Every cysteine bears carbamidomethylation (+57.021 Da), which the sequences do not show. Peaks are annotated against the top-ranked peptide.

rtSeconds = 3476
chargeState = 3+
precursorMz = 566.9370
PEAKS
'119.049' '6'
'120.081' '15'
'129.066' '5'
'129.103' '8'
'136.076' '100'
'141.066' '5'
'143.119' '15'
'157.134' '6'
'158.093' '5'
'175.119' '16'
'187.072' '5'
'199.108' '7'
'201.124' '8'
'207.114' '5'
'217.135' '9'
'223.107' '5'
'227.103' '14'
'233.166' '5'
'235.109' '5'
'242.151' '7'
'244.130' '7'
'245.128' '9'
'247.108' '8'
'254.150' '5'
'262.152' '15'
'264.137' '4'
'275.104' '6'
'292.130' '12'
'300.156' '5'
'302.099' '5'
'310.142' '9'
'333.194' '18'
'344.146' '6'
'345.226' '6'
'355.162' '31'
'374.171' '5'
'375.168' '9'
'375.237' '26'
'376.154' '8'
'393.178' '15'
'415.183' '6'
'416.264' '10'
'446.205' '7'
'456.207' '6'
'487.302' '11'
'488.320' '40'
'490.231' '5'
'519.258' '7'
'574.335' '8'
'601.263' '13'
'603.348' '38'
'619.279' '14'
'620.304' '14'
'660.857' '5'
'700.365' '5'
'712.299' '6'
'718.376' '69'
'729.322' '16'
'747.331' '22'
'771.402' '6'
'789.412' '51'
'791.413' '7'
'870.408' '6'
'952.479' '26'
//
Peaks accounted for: 175.119 (y1 +R); 262.152 (y2 +S); 375.237 (y3 +I); 488.320 (y4 +L); 603.348 (y5 +D); 718.376 (y6 +D); 789.412 (y7 +A); 952.479 (y8 +Y); 292.130 (b2 +QY); 393.178 (b3 +T); 490.231 (b4 +P); 619.279 (b5 +E); 747.331 (b6 +Q); 158.093 (y1-NH3); 245.128 (y2-NH3); 700.365 (y6-H2O); 771.402 (y7-H2O); 275.104 (b2-NH3); 375.168 (b3-H2O); 376.154 (b3-NH3); 601.263 (b5-H2O); 729.322 (b6-H2O); 264.137 (a2); 187.072 (internal AD); 199.108 (internal TP); 201.124 (internal IS); 207.114 (internal YA-CO); 227.103 (internal PE); 235.109 (internal YA); 302.099 (internal ADD); 344.146 (internal DDL); 355.162 (internal PEQ); 415.183 (internal ADDL); 456.207 (internal TPEQ); 136.076 (immonium Y)
Ranking: {"QYTPEQYADDLISR": "99%"}
Modified residues: none | Calculated monoisotopic mass: 1697.7897 Da | Mass error: -0.3 ppm | Matched intensity: 73% | Backbone bonds with an ion: 12 of 13 | Neutral mass: 1697.789 Da | Order not shown by the fragments: Q1-Y2

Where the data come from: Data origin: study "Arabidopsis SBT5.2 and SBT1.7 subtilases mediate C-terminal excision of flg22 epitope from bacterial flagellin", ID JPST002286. Sample conditions: organism: Arabidopsis thaliana; strain: Columbia; material: submerged culture medium; genotype: wild type; medium: B5 liquid medium with 1% sucrose; extract: Lys-C/trypsin digest. Digestion enzyme: trypsin. Instrument = Q Exactive; fragmentation = HCD.